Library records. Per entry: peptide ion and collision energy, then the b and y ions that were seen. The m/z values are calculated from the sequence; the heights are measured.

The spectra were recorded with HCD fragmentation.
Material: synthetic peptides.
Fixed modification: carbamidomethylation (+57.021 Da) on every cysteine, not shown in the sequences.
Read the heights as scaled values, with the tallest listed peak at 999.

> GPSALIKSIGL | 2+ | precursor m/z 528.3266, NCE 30
[
1) 132.102 350 (y1+)
2) 155.081 529 (b2+)
3) 189.123 609 (y2+)
4) 242.114 440 (b3+)
5) 302.207 70 (y3+)
6) 313.151 320 (b4+)
7) 372.255 50 (y7++)
8) 377.727 20 (b8++)
9) 389.239 60 (y4+)
10) 426.235 240 (b5+)
11) 462.779 20 (b10++)
12) 499.816 270 (y10++)
13) 517.334 689 (y5+)
14) 539.319 160 (b6+)
15) 630.419 999 (y6+)
16) 667.414 40 (b7+)
17) 743.503 619 (y7+)
18) 754.446 170 (b8+)
19) 814.540 280 (y8+)
20) 867.530 170 (b9+)
21) 901.572 480 (y9+)
22) 924.551 130 (b10+)
]

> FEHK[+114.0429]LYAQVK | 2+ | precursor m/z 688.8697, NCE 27
[
1) 147.113 190 (y1+)
2) 246.181 140 (y2+)
3) 277.118 30 (b2+)
4) 374.240 70 (y3+)
5) 414.177 180 (b3+)
6) 445.277 130 (y4+)
7) 550.814 999 (y8++)
8) 566.283 100 (b8++)
9) 608.340 160 (y5+)
10) 615.336 80 (y9++)
11) 615.817 110 (b9++)
12) 656.315 120 (b4+)
13) 721.424 250 (y6+)
14) 769.399 120 (b5+)
15) 932.462 100 (b6+)
16) 963.562 270 (y7+)
17) 1003.500 100 (b7+)
18) 1100.621 100 (y8+)
19) 1131.558 160 (b8+)
20) 1230.627 130 (b9+)
]

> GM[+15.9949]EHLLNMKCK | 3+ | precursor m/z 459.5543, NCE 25
[
1) 147.113 111 (y1+)
2) 205.064 155 (b2+)
3) 283.643 44 (y4++)
4) 292.628 22 (b5++)
5) 307.143 155 (y2+)
6) 334.107 22 (b3+)
7) 340.665 133 (y5++)
8) 349.171 44 (b6++)
9) 397.207 111 (y6++)
10) 406.192 67 (b7++)
11) 435.238 200 (y3+)
12) 453.749 178 (y7++)
13) 471.166 89 (b4+)
14) 522.278 577 (y8++)
15) 566.279 222 (y4+)
16) 584.250 155 (b5+)
17) 586.799 999 (y9++)
18) 660.317 289 (y10++)
19) 680.322 289 (y5+)
20) 697.334 133 (b6+)
21) 793.406 89 (y6+)
22) 811.377 89 (b7+)
23) 906.490 67 (y7+)
24) 942.417 44 (b8+)
]

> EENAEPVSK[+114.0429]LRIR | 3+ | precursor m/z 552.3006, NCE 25
[
1) 259.092 40 (b2+)
2) 443.783 30 (y6++)
3) 493.317 10 (y7++)
4) 541.843 999 (y8++)
5) 606.365 310 (y9++)
6) 641.883 160 (y10++)
7) 698.905 310 (y11++)
8) 763.426 20 (y12++)
]

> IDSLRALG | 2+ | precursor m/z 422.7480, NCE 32
[
1) 229.118 130 (b2+)
2) 293.171 10 (b5++)
3) 316.150 20 (b3+)
4) 416.262 50 (y4+)
5) 529.346 70 (y5+)
6) 585.336 30 (b5+)
7) 616.378 829 (y6+)
8) 656.373 80 (b6+)
9) 731.405 999 (y7+)
]

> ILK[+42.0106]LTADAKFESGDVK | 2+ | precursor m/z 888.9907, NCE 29
[
1) 147.113 170 (y1+)
2) 227.175 130 (b2+)
3) 246.181 380 (y2+)
4) 397.281 999 (b3+)
5) 505.262 130 (y5+)
6) 510.365 150 (b4+)
7) 634.304 170 (y6+)
8) 690.854 50 (y13++)
9) 775.907 539 (y14++)
10) 781.373 190 (y7+)
11) 797.477 40 (b7+)
12) 832.449 320 (y15++)
13) 909.468 100 (y8+)
14) 980.505 220 (y9+)
15) 1095.532 250 (y10+)
16) 1166.569 310 (y11+)
17) 1267.616 619 (y12+)
18) 1380.701 440 (y13+)
19) 1531.800 150 (b14+)
20) 1550.806 70 (y14+)
]

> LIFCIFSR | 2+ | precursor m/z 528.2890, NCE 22
[
1) 175.119 10 (y1+)
2) 227.175 420 (b2+)
3) 262.151 40 (y2+)
4) 374.244 40 (b3+)
5) 409.219 90 (y3+)
6) 415.205 480 (y6++)
7) 471.747 50 (y7++)
8) 522.303 90 (y4+)
9) 534.274 20 (b4+)
10) 647.359 20 (b5+)
11) 682.334 180 (y5+)
12) 794.427 10 (b6+)
13) 829.403 999 (y6+)
14) 942.487 50 (y7+)
]

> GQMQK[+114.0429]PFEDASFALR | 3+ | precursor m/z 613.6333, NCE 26
[
1) 175.119 170 (y1+)
2) 186.087 699 (b2+)
3) 288.203 100 (y2+)
4) 317.128 180 (b3+)
5) 359.240 250 (y3+)
6) 445.186 100 (b4+)
7) 506.309 410 (y4+)
8) 576.788 699 (y10++)
9) 588.261 60 (b9++)
10) 593.341 999 (y5+)
11) 623.780 80 (b10++)
12) 664.378 420 (y6+)
13) 687.324 330 (b5+)
14) 697.857 619 (y11++)
15) 761.886 240 (y12++)
16) 779.405 739 (y7+)
17) 784.377 120 (b6+)
18) 827.406 749 (y13++)
19) 908.447 420 (y8+)
20) 1055.516 120 (y9+)
21) 1152.568 619 (y10+)
]

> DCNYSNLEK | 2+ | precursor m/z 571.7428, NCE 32
[
1) 147.113 240 (y1+)
2) 276.065 719 (b2+)
3) 276.155 240 (y2+)
4) 389.239 150 (y3+)
5) 390.108 160 (b3+)
6) 503.282 190 (y4+)
7) 514.229 80 (y8++)
8) 553.171 80 (b4+)
9) 590.314 689 (y5+)
10) 753.378 569 (y6+)
11) 867.421 999 (y7+)
]

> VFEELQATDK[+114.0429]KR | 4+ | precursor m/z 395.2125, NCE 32
[
1) 175.119 470 (y1+)
2) 247.144 849 (b2+)
3) 273.180 260 (y3++)
4) 330.693 240 (y4++)
5) 376.187 549 (b3+)
6) 381.217 639 (y5++)
7) 416.735 999 (y6++)
8) 480.765 160 (y7++)
9) 505.229 330 (b4+)
10) 545.352 569 (y3+)
11) 601.828 90 (y9++)
12) 618.313 100 (b5+)
13) 660.379 719 (y4+)
14) 666.349 100 (y10++)
15) 761.426 390 (y5+)
16) 832.464 300 (y6+)
17) 960.522 80 (y7+)
]

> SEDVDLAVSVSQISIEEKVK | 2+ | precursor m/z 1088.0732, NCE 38
[
1) 147.113 30 (y1+)
2) 217.082 410 (b2+)
3) 246.181 40 (y2+)
4) 332.109 999 (b3+)
5) 374.276 170 (y3+)
6) 431.177 150 (b4+)
7) 503.319 220 (y4+)
8) 546.204 320 (b5+)
9) 632.361 270 (y5+)
10) 659.288 120 (b6+)
11) 730.325 100 (b7+)
12) 745.445 100 (y6+)
13) 832.477 250 (y7+)
14) 945.562 120 (y8+)
15) 1073.620 40 (y9+)
16) 1160.652 220 (y10+)
17) 1259.721 100 (y11+)
18) 1346.753 250 (y12+)
19) 1445.821 140 (y13+)
20) 1516.858 100 (y14+)
]

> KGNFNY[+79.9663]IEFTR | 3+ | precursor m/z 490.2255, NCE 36
[
1) 175.119 420 (y1+)
2) 186.124 20 (b2+)
3) 276.167 190 (y2+)
4) 300.167 60 (b3+)
5) 402.657 280 (b6++)
6) 423.235 559 (y3+)
7) 447.235 70 (b4+)
8) 552.278 999 (y4+)
9) 561.278 220 (b5+)
10) 665.362 200 (y5+)
11) 804.308 300 (b6+)
12) 908.391 30 (y6+)
13) 917.392 20 (b7+)
]